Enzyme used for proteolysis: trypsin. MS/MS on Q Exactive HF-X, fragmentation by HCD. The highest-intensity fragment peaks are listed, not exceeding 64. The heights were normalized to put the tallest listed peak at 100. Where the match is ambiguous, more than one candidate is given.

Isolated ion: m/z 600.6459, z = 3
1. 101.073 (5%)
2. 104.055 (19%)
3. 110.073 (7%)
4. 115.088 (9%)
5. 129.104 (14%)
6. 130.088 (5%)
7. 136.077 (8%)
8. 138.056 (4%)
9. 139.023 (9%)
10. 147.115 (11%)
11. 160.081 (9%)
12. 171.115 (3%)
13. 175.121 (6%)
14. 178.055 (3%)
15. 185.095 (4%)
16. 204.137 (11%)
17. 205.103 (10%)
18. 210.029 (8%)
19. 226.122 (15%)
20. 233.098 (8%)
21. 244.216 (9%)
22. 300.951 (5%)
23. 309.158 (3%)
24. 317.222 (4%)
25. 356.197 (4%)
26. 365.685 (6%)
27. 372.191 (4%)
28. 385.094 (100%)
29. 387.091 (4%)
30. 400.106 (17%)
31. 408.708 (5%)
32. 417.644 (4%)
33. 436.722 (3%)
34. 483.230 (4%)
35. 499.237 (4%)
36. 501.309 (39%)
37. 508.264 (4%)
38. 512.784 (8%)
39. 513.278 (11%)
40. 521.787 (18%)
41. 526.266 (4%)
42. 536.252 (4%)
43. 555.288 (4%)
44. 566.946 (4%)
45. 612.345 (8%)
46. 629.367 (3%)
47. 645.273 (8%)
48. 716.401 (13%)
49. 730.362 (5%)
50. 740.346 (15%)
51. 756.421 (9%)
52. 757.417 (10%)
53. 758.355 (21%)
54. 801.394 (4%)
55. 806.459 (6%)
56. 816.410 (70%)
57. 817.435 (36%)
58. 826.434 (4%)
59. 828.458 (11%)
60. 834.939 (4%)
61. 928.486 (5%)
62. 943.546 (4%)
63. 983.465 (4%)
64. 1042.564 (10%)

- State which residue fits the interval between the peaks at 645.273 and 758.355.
  The spacing comes out at 113.082. That corresponds to leucine or isoleucine (L/I), residue mass 113.084.

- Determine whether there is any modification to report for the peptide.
  Modifications to report: none.

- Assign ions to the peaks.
  147.115 y1; 204.137 y2; 317.222 y3; 501.309 y5; 629.367 y6; 716.401 y7; 1042.564 y10; 521.787 y10++; 834.939 y16++; 233.098 b2; 645.273 b6; 758.355 b7; 983.465 b9; 129.104 y1-H2O; 130.088 y1-NH3; 612.345 y6-NH3; 928.486 y9-NH3; 512.784 y10-H2O++; 513.278 y10-NH3++; 826.434 y16-NH3++; 740.346 b7-H2O; 483.230 b9-H2O++; 205.103 a2; 730.362 a7; 101.073 immonium Q; 104.055 immonium M; 110.073 immonium H

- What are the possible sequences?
  MTTSHSLPQTSQPSIGK
Conf.: very high